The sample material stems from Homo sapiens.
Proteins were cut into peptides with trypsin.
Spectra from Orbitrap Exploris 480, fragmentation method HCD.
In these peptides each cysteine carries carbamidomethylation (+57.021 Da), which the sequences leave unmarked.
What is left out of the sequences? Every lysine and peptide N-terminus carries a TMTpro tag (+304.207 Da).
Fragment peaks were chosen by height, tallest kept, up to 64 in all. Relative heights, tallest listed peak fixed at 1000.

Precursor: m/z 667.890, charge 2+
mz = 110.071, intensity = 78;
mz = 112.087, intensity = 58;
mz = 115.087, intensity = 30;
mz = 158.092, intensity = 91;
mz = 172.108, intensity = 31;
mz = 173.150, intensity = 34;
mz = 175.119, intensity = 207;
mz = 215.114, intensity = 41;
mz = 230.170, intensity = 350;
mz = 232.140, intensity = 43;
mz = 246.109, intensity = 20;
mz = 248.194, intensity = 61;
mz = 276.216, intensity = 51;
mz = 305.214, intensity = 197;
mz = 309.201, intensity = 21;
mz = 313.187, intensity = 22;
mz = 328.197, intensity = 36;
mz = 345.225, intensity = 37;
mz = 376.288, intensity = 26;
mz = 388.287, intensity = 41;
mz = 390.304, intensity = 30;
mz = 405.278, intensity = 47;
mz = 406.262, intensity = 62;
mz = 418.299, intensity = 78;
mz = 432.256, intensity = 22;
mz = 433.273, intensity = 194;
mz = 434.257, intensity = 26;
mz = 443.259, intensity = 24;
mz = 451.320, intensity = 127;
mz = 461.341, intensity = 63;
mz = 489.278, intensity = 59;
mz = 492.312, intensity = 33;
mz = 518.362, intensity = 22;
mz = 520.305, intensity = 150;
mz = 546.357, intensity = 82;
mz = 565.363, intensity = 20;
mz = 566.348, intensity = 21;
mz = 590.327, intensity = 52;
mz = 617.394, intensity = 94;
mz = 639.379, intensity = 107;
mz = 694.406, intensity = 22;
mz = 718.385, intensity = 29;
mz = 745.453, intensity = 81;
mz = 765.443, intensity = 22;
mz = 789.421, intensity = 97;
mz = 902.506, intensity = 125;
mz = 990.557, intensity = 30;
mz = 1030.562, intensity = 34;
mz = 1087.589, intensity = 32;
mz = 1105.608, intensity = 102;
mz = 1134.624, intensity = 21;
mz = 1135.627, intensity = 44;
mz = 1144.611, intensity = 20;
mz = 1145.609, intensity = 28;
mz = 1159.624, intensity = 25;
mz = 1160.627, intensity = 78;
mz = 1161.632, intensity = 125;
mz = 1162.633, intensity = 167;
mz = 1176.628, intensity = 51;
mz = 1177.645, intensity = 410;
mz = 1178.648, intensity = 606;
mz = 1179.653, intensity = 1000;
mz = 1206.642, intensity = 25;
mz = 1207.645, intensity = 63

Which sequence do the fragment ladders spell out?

The precursor ion (m/z 667.890, charge 2+) has a neutral mass of 1333.765 Da.

With water plus a proton (19.018) as the starting point, the y ladder from the C-terminus reads:
y1 175.119: +156.101 = R
y2 232.140: +57.021 = G
y3 345.225: +113.085 = L/I
y4 432.256: +87.031 = S
y5 489.278: +57.022 = G
y6 590.327: +101.049 = T
y7 718.385: +128.058 = Q
y8 789.421: +71.036 = A
y9 902.506: +113.085 = L/I
Spacing between the final y ion and MH+: 432.27 = Q with the terminal +304.21

b ions in order from the N-terminus, measured from a proton (1.007):
b1 433.273: +432.266 = Q with the terminal +304.21
b2 546.357: +113.084 = L/I
b3 617.394: +71.037 = A
b4 745.453: +128.059 = Q
b? 990.557: +245.104 = unidentified residues
How far from the last b ion to MH+ minus water? 326.21 = unidentified residues

The spectrum is assigned to QLAQTGSLGR, calculated mass 1333.764 Da. The ladders do not distinguish L from I.

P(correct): 99%
Explained peaks: 175.119 -> y1 | 232.140 -> y2 | 345.225 -> y3 | 432.256 -> y4 | 489.278 -> y5 | 590.327 -> y6 | 718.385 -> y7 | 789.421 -> y8 | 902.506 -> y9 | 433.273 -> b1 | 546.357 -> b2 | 617.394 -> b3 | 745.453 -> b4 | 990.557 -> b7 | 158.092 -> y1-NH3 | 215.114 -> y2-NH3 | 328.197 -> y3-NH3 | 405.278 -> a1 | 518.362 -> a2 | 246.109 -> int. TGS | 313.187 -> int. LAQ | 112.087 -> imm(R-NH3) | 305.214 -> whole tag